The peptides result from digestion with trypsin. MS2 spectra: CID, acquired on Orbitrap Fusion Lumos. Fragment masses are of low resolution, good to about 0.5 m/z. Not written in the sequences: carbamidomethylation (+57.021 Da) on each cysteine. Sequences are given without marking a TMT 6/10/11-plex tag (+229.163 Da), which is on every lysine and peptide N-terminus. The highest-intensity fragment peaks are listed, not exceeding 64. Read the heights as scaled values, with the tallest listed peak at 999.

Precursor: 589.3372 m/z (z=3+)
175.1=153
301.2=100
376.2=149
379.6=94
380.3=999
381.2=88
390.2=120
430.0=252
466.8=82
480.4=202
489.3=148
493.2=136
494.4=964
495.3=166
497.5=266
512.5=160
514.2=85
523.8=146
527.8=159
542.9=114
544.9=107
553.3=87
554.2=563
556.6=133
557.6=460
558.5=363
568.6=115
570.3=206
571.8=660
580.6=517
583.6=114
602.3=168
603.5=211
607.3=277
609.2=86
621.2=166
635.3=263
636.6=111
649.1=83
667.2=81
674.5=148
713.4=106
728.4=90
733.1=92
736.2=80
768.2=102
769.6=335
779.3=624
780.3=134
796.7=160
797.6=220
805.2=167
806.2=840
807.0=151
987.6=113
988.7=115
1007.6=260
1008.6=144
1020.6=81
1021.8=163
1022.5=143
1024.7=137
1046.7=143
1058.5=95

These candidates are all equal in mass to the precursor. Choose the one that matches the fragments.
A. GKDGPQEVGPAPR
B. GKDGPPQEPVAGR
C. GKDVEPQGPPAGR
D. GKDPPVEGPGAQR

C fits best. Ion matches (b and y): 6 for A, 6 for B, 15 for C and 5 for D.

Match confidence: 0.99
Fragment ions: 380.3 = b3++; 494.4 = b5++ or y12+++; 779.3 = y8; 554.2 = y6; 497.5 = y5; 635.3 = b8++; 1007.6 = y10; 430.0 = b4++; 796.7 = b12++; 175.1 = y1; 1008.6 = y10 isotope; 780.3 = y8 isotope; 390.2 = y8++; 583.6 = p-H2O+++; 542.9 = b6++; 987.6 = b5; 768.2 = b11++